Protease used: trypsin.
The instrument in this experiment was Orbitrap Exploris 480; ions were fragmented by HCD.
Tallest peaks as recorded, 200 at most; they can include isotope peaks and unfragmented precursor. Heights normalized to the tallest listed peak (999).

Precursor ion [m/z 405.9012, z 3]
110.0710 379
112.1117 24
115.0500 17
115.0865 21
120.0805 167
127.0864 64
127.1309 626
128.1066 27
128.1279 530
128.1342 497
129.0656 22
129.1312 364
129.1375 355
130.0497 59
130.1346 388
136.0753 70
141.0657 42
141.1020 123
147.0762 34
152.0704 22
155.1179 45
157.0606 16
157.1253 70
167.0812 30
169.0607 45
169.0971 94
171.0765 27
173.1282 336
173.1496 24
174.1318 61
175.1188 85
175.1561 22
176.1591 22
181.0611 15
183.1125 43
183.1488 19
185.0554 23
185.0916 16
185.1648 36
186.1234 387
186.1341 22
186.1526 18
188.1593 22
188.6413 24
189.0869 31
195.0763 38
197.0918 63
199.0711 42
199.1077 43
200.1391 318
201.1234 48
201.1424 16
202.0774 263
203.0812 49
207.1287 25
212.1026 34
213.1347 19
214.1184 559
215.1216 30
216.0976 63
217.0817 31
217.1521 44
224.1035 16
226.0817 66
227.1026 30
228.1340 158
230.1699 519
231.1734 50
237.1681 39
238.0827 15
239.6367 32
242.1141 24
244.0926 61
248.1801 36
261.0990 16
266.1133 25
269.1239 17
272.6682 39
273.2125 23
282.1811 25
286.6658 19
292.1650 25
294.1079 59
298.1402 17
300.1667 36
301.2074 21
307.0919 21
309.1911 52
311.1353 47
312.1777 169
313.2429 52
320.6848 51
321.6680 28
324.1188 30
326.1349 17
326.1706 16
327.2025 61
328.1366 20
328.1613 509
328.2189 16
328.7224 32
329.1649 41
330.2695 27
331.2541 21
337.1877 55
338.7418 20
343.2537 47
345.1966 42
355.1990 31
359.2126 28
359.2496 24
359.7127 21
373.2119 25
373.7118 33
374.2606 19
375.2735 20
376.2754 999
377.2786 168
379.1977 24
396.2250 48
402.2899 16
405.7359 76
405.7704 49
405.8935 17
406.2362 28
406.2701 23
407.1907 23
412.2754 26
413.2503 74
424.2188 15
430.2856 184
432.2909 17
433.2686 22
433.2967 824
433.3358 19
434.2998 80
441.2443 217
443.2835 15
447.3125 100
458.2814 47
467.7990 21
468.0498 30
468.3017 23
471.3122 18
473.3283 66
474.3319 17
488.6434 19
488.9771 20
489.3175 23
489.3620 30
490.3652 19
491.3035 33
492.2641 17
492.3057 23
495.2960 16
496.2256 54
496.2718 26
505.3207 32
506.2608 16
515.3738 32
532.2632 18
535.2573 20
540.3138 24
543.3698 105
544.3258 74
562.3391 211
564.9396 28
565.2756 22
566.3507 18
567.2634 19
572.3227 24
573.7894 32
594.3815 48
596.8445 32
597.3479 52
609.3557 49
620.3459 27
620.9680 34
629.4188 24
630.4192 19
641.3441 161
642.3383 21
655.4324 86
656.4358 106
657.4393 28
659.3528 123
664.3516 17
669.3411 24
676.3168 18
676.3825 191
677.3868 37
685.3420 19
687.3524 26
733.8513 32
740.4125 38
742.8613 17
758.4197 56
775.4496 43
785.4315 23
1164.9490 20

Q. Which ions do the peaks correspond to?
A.
| m/z | ion |
|---|---|
| 376.2754 | y1 +K(+229.16) |
| 188.6413 | y1^2+ |
| 433.2967 | y2 +G |
| 217.1521 | y2^2+ |
| 562.3391 | y3 +E |
| 676.3825 | y4 +N |
| 775.4496 | y5 +V |
| 214.1184 | b2 +NV |
| 328.1613 | b3 +N |
| 441.2443 | b4 +I |
| 540.3138 | b5 +V |
| 359.2496 | y1-NH3 |
| 544.3258 | y3-H2O |
| 272.6682 | y3-H2O^2+ |
| 659.3528 | y4-NH3 |
| 758.4197 | y5-NH3 |
| 197.0918 | b2-NH3 |
| 311.1353 | b3-NH3 |
| 424.2188 | b4-NH3 |
| 186.1234 | a2 |
| 300.1667 | a3 |
| 413.2503 | a4 |
| 200.1391 | NI-CO internal |
| 216.0976 | NE-CO internal |
| 226.0817 | NE-H2O internal |
| 228.1340 | NI internal |
| 244.0926 | NE internal |
| 327.2025 | VNI internal |
| 230.1699 | tag ion |
| 127.1309 | reporter |
| 128.1279 | reporter |
| 128.1342 | reporter |
| 129.1312 | reporter |
| 129.1375 | reporter |
| 130.1346 | reporter |
| 201.1424 | NI-CO internal isotope |
| 215.1216 | b2 isotope |
| 231.1734 | tag ion isotope |
| 329.1649 | b3 isotope |
| 377.2786 | y1 isotope |
| 434.2998 | y2 isotope |
| 677.3868 | y4 isotope |

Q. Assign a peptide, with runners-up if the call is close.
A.
#1 NVNIVNEGK(+229.16) | 0.99

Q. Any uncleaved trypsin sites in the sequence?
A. None.

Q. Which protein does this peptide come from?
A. Dihydroorotase (EU348_19890, A0A411DSK7, Chryseobacterium indologenes), residues 7 to 15.

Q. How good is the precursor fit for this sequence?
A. The calculated m/z equals 405.9013; accordingly, the error equals -0.3 ppm.